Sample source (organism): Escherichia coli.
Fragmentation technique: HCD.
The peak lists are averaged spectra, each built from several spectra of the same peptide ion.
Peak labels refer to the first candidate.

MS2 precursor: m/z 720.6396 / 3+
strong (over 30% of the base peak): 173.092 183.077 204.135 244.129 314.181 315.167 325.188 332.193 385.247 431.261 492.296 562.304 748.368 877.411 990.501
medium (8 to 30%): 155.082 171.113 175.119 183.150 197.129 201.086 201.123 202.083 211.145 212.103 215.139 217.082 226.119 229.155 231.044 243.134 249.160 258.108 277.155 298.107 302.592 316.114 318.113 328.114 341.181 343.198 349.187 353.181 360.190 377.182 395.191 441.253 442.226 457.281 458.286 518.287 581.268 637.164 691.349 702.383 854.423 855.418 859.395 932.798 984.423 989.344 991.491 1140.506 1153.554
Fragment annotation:
204.135 → y2 +GK
332.193 → y3 +Q
431.261 → y4 +V
562.304 → y5 +M
691.349 → y6 +E
748.368 → y7 +G
877.411 → y8 +E
990.501 → y9 +L
1153.554 → y10 +Y
201.086 → b2 +EA
258.108 → b3 +G
314.181 → y3-H2O
315.167 → y3-NH3
859.395 → y8-H2O
183.077 → b2-H2O
353.181 → b4-H2O
581.268 → b6-H2O
989.344 → b7-H2O
173.092 → a2
171.113 → int GI
215.139 → int LE-CO
243.134 → int LE
249.160 → int YL-CO
277.155 → int YL
298.107 → int EGE-H2O
316.114 → int EGE
318.113 → int GEM
637.164 → int NNC[Glutathione]
991.491 → y9 iso1
Candidates:
1. EAGINNC[Glutathione]YLEGEMVQGK: almost certain, 99%
Matched intensity: 58% | Bond coverage: 11 of 16 | Protein: ATP-dependent RNA helicase SrmB (srmB, P21507) | Protein positions: 270-286 | Species: Escherichia coli | Order not shown by the fragments: E1-A2, I4-C7, G16-K17